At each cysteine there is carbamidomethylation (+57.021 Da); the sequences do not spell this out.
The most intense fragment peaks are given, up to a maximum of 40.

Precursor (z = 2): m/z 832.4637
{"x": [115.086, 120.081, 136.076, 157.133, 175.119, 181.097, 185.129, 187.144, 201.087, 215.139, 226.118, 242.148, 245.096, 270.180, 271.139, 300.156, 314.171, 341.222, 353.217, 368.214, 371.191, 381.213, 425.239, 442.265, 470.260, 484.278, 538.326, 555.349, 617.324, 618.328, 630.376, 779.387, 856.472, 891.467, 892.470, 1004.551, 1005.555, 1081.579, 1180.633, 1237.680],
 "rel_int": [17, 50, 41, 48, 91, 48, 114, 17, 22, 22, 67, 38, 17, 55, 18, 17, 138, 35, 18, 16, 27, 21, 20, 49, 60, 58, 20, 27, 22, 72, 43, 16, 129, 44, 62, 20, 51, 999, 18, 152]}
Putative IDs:
#1 LAELGVPQPEWAVVR (prob. 0.99)
Molecular formula: C77H122N20O21 | Intensity explained: 71% | Observed mass: 1662.913 Da
Fragment assignments:
175.119 → y1
630.376 → y5
856.472 → y7
1081.579 → y9
1180.633 → y10
1237.680 → y11
185.129 → b2
314.171 → b3
484.278 → b5
157.133 → a2
201.087 → internal-AE
226.118 → internal-PQ
270.180 → internal-LGV
300.156 → internal-ELG
371.191 → internal-AELG

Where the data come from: The specimen is from Microbacterium sp. Conditions of this sample: strain: HG3. Protein cleavage by trypsin. Spectra from Q Exactive HF.